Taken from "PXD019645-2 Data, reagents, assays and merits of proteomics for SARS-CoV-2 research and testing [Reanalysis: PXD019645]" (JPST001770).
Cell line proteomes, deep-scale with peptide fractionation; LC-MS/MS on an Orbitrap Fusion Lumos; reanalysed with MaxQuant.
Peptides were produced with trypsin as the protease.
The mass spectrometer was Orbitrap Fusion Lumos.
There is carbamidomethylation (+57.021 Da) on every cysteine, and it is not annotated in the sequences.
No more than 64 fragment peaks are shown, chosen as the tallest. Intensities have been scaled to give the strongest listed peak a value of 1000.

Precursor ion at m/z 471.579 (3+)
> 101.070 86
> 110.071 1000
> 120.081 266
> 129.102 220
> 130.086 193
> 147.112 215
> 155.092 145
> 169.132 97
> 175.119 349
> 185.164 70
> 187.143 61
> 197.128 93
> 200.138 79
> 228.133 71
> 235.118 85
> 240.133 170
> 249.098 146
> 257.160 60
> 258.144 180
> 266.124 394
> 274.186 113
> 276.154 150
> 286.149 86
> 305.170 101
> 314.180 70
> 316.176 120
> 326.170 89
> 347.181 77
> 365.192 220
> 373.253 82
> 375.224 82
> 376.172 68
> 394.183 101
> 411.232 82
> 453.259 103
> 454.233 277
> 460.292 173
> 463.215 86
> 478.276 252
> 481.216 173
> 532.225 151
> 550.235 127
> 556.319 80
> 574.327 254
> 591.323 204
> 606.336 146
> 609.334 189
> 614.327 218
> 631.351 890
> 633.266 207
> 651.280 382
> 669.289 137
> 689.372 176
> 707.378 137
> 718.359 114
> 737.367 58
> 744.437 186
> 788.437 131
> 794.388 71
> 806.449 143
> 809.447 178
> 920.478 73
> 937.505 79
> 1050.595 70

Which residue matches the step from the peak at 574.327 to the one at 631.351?
Observed 57.024, residue mass 57.021, matched to glycine (G).

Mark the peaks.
{"y1": 175.119, "y2": 274.186, "y3": 373.253, "y4": 460.292, "y5": 574.327, "y6": 631.351, "y6(2+)": 316.176, "y7": 744.437, "b2": 266.124, "b3": 394.183, "b4": 481.216, "b6": 669.289, "y2-NH3": 257.160, "y5-H2O": 556.319, "y6-NH3": 614.327, "b2-NH3": 249.098, "b3-H2O": 376.172, "b5-H2O": 550.235, "b6-H2O": 651.280, "imm Q": 101.070, "imm H": 110.071}

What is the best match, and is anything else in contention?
{"HQQSSTLGNSVVR": "99%"}
Another precursor seems to contribute: HQVIQTVHPVEK/3 at m/z 472.26, with y1 147.112, y2 276.154, b3 365.192, y3 375.224, b4 478.276, b5 606.336, y5 609.334, b6 707.378, b7 806.449, y7 809.447, y8 937.505, y9 1050.595